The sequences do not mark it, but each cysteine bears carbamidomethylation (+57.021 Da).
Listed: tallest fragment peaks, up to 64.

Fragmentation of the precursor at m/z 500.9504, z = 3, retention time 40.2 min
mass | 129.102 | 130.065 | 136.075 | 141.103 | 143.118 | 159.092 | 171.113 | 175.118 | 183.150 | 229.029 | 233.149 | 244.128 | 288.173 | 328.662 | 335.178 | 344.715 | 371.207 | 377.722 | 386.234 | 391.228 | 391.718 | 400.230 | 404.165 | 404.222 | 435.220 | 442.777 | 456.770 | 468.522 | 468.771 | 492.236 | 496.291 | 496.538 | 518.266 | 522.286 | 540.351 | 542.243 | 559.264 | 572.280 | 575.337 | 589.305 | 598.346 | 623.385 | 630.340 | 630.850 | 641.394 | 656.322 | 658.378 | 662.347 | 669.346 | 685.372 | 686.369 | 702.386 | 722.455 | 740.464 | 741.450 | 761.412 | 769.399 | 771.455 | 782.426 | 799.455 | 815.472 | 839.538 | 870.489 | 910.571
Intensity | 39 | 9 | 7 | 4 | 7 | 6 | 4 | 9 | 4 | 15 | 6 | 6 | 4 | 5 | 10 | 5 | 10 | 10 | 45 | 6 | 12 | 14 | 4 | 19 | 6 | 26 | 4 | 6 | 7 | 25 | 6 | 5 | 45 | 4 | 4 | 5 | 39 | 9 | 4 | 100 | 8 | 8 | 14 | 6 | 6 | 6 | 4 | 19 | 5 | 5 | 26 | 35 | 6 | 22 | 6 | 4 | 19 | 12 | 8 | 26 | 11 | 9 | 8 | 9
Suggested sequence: KRWSQLLANSAAR - firm, 99%
Modified residues: none
Theoretical neutral mass: 1499.8321 Da
Matched intensity: 43%
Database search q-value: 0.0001
Taxon: Homo sapiens
Precursor neutral mass: 1499.829 Da
Residues whose order the peaks leave open: K1-Q5, S10-A12
Peak labels:
- immonium W, 159.092
- y1, 175.118
- b5-NH3^2, 335.178
- b6-H2O^2, 391.228
- b6-NH3^2, 391.718
- b6^2, 400.230
- y4, 404.222
- b7^2, 456.770
- y5, 518.266
- y6-NH3, 572.280
- y6, 589.305
- a5, 658.378
- b5-NH3, 669.346
- b5, 686.369
- y7, 702.386
- a6, 771.455
- b6-NH3, 782.426
- b6, 799.455
- y8, 815.472
Probably mixed in: KVLQATVVAVGSGSKG, charge 3, m/z 500.96; its peaks: y5 435.220, y6 492.236, b5 540.351, b6 641.394, y8 662.347, b7 740.464, y9 761.412, b9 910.571

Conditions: The sample is from Homo sapiens. Recorded for this sample: material: frontal cortex; clinical group: Alzheimer's disease. Proteolysis: Lys-N. The instrument in this experiment was Orbitrap Eclipse; ions were fragmented by HCD.